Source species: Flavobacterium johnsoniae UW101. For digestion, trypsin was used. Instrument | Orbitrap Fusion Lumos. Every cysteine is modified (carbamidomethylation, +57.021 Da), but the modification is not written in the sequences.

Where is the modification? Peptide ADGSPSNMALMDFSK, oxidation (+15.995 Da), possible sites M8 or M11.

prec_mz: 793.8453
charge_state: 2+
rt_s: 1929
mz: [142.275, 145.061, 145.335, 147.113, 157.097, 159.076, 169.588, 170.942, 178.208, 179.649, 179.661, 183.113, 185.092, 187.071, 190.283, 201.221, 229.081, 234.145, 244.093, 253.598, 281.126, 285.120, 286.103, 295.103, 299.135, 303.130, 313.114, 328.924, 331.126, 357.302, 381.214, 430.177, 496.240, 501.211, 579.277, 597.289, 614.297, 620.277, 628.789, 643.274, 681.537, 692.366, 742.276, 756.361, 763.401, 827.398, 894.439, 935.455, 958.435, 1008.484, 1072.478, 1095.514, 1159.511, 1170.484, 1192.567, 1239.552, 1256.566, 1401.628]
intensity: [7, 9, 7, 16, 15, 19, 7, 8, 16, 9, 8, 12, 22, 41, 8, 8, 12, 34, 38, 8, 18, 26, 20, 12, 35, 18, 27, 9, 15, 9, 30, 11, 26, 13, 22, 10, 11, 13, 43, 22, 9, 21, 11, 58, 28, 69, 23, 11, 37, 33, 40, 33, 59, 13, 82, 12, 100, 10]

Site = M11; peptide = ADGSPSNMALM[Oxidation]DFSK. y5 at 643.274, y6 at 756.361 and y7 at 827.398 can be explained by M11 but not by M8.

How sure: 0.99
Fragment annotation:
mz,ion
147.113,y1
234.145,y2
381.214,y3
496.240,y4
643.274,y5
756.361,y6
827.398,y7
958.435,y8
1072.478,y9
1159.511,y10
1256.566,y11
628.789,y11++
187.071,b2
244.093,b3
331.126,b4
579.277,y5-CH4SO
692.366,y6-CH4SO
763.401,y7-CH4SO
894.439,y8-CH4SO
1008.484,y9-CH4SO
1095.514,y10-CH4SO
1192.567,y11-CH4SO
1239.552,y11-NH3
620.277,y11-NH3++
313.114,b4-H2O
742.276,b8-H2O
159.076,a2
303.130,a4
145.061,internal-GS
157.097,internal-SP-CO
185.092,internal-SP
281.126,internal-PSN-H2O
299.135,internal-PSN
430.177,internal-PSNM
501.211,internal-PSNMA
614.297,internal-PSNMAL